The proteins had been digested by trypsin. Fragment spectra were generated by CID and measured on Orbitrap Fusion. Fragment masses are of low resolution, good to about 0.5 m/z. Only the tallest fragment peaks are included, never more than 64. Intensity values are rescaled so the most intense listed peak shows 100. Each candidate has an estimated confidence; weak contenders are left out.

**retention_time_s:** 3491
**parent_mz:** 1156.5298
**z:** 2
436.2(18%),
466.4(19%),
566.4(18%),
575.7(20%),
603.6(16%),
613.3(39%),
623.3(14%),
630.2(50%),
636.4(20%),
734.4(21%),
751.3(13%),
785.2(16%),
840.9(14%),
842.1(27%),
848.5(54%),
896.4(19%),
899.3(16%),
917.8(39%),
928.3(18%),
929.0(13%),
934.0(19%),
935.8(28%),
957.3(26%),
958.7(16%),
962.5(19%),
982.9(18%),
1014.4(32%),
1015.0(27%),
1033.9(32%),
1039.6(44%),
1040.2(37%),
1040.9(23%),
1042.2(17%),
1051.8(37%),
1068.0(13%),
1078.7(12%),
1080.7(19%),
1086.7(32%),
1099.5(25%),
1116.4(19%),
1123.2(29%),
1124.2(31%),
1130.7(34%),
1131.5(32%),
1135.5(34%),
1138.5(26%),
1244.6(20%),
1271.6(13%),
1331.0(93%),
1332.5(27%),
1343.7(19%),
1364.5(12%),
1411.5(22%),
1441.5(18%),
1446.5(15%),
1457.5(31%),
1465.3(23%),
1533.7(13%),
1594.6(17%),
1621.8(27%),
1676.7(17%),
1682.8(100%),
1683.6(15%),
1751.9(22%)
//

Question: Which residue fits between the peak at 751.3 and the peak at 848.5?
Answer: Spacing 97.2 -> proline (P), residue mass 97.1.

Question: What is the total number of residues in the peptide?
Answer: 22 residues in total.

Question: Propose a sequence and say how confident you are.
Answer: GGSSNINPQNM(+15.99)FNSPDGLGFDK 99%

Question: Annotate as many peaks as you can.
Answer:
- 466.4: y4
- 613.3: b7-NH3
- 630.2: b7
- 636.4: y6
- 734.4: y7-NH3
- 751.3: y7
- 842.1: y15^2
- 848.5: y8
- 1099.5: b11-NH3 or y20^2
- 1116.4: b11
- 1343.7: y12
- 1457.5: y13
- 1676.7: b16
- 1682.8: y15
- 1683.6: y15+i